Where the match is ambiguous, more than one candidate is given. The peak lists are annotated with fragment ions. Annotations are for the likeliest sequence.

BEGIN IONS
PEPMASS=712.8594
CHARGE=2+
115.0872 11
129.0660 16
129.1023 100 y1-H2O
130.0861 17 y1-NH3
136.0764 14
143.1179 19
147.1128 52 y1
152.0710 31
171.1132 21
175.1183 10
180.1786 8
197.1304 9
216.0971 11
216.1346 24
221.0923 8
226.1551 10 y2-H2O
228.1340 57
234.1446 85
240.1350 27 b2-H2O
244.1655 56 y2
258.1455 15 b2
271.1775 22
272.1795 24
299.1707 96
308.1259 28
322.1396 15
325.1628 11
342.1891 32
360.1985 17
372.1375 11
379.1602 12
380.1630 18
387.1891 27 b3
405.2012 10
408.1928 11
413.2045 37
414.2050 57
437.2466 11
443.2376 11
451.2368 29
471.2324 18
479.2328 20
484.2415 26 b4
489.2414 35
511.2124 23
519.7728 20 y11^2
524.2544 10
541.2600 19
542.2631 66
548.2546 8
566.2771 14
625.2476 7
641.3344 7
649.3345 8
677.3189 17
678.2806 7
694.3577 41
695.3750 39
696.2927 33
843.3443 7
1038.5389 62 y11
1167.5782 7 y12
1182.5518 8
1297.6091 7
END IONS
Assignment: KEEPAANANANAPK, probable, 90%
Modified residues: none; Molecular formula: C59H97N19O22; Monoisotopic mass: 1423.7056 Da; Mass error: -0.9 ppm; Intensity explained: 26%; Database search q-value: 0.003; From protein: Brain acid soluble protein 1 homolog (basp1, Q1RM09); Residues: 84-97; Stretches of unproven order: K1-E2, A5-A12

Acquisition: The sample was taken from Danio rerio. Conditions of this sample: material: larval heads. Proteins were cut into peptides with trypsin. Instrument = Q Exactive. Fragment peaks have been charge-reduced to 1+ wherever their charge could be determined.